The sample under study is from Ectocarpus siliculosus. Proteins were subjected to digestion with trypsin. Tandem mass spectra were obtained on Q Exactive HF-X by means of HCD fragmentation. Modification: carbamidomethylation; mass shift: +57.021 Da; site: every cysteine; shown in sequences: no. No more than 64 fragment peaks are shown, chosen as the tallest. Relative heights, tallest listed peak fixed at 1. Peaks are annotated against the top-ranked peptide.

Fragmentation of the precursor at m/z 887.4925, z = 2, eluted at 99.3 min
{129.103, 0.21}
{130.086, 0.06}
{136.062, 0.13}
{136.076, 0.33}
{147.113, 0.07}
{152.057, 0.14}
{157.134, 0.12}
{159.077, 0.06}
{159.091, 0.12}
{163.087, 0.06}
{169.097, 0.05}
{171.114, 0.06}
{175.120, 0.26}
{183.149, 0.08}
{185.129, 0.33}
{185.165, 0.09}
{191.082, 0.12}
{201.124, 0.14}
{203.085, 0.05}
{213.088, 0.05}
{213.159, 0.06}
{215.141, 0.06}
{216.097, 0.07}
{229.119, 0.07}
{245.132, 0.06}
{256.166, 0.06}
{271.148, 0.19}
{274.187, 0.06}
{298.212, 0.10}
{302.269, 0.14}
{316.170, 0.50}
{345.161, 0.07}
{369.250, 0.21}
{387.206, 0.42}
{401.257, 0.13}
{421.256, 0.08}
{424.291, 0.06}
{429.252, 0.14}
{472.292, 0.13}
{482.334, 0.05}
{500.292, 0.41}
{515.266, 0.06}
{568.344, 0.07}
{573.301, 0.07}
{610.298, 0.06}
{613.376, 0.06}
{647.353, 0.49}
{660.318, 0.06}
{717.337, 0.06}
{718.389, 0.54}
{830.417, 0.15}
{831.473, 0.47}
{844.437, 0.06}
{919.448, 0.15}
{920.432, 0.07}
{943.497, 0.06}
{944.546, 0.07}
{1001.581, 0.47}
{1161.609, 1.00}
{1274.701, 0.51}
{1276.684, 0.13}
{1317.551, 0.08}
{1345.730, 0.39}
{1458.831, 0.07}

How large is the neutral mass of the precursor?
1772.970 Da, where the mass equals 2 times (m/z − 1.00728).

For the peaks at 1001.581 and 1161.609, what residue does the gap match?
The peaks are 160.028 apart, matching cysteine (C) with carbamidomethylation with residue mass 160.031.

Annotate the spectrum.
[(175.12, "y1 +R"), (274.19, "y2 +V"), (421.26, "y3 +F"), (647.35, "y5 +PE"), (718.39, "y6 +A"), (831.47, "y7 +I"), (944.55, "y8 +L"), (1001.58, "y9 +G"), (1161.61, "y10 +C"), (1274.70, "y11 +I"), (1345.73, "y12 +A"), (1458.83, "y13 +L"), (185.13, "b2 +IA"), (316.17, "b3 +M"), (429.25, "b4 +L"), (500.29, "b5 +A"), (613.38, "b6 +I"), (830.42, "b8 +CG"), (157.13, "a2"), (401.26, "a4"), (169.10, "int(AP)"), (171.11, "int(GL)"), (203.09, "int(AM)"), (245.13, "int(ML)"), (298.21, "int(LAI)"), (345.16, "int(AIC)"), (387.21, "int(AMLA)")]

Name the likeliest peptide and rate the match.
  IAMLAICGLIAPEFVR, probability 0.99

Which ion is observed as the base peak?
m/z 1161.609 is identified as y10, representing the last 10 residues (CGLIAPEFVR), charge 1+.

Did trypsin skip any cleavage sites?
Count: 0.

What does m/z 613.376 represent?
The ion b6 accounts for m/z 613.376: the first 6 residues (IAMLAI), charge 1+.